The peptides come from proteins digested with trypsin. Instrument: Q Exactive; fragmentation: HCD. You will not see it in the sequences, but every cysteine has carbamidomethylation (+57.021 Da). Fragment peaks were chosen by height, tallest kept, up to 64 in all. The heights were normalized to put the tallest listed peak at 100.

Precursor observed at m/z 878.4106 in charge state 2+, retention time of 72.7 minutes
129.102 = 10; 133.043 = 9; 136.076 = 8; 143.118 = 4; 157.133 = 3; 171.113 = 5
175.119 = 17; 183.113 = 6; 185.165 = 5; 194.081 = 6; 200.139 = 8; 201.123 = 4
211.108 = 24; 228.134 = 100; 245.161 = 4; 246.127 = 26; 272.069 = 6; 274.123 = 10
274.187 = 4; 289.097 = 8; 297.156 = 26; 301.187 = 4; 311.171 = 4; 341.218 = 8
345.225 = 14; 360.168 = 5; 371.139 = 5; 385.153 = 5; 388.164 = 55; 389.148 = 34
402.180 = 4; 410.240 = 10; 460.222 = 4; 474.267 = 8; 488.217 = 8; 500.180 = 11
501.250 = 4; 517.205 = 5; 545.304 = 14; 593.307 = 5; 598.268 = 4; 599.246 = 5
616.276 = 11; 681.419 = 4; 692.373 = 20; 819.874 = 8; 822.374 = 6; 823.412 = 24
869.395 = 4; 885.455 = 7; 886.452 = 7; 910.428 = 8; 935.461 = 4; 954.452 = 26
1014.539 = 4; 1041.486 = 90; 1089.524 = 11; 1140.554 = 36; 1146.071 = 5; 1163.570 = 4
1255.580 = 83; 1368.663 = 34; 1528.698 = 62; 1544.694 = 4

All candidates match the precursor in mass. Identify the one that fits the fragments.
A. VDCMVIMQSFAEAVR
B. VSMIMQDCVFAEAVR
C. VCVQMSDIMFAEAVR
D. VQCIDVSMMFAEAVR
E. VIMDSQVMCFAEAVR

Option D. b and y ion matches: 6 for A, 6 for B, 7 for C, 17 for D and 6 for E.

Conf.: 90%
Identified fragments: 133.043 imm C(cam), 143.118 internal-AV-CO, 171.113 internal-AV, 175.119 y(1), 200.139 a(2), 211.108 b(2)-NH3, 228.134 b(2), 246.127 internal-CI-CO, 274.123 internal-CI, 274.187 y(2), 289.097 internal-QC, 345.225 y(3), 360.168 a(3), 371.139 b(3)-NH3, 388.164 b(3), 389.148 internal-CID, 402.180 internal-QCI, 474.267 y(4), 488.217 internal-CIDV, 501.250 b(4), 517.205 internal-QCID, 545.304 y(5), 598.268 b(5)-H2O, 599.246 b(5)-NH3, 616.276 b(5), 692.373 y(6), 819.874 y(14)-H2O(2+), 823.412 y(7), 954.452 y(8), 1041.486 y(9), 1140.554 y(10), 1255.580 y(11), 1368.663 y(12), 1528.698 y(13)